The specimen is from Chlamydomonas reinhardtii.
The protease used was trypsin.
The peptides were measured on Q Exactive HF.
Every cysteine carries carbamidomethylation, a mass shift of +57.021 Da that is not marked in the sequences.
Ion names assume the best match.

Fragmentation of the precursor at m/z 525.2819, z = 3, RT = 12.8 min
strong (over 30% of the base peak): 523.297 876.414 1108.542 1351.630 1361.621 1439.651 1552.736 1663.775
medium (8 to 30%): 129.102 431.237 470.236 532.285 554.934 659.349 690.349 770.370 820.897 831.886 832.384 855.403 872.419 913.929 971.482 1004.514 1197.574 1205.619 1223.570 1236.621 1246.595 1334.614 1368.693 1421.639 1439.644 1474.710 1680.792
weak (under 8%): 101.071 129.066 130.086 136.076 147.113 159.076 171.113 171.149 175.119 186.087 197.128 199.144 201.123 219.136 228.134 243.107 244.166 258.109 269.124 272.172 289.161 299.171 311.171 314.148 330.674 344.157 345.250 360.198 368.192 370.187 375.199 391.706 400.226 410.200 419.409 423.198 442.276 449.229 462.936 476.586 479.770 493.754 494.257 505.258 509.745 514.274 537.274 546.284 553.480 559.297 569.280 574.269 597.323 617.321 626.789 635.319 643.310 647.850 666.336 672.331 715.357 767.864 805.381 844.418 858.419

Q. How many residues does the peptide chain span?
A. 16 residues long.

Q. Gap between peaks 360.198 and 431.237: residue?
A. The spacing comes out at 71.039. That corresponds to alanine (A), residue mass 71.037.

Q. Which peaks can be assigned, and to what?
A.
ion	m/z
a2	101.071
b2	129.066
y1	175.119
y2	289.161
b4	344.157
y3	360.198
y4	431.237
y10-H2O(2+)	493.754
y5-H2O	514.274
y5	532.285
y11(2+)	559.297
y7	690.349
y8	805.381
y9	876.414
y10	1004.514

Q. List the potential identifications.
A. AGQSLLKADSATAANR - 99%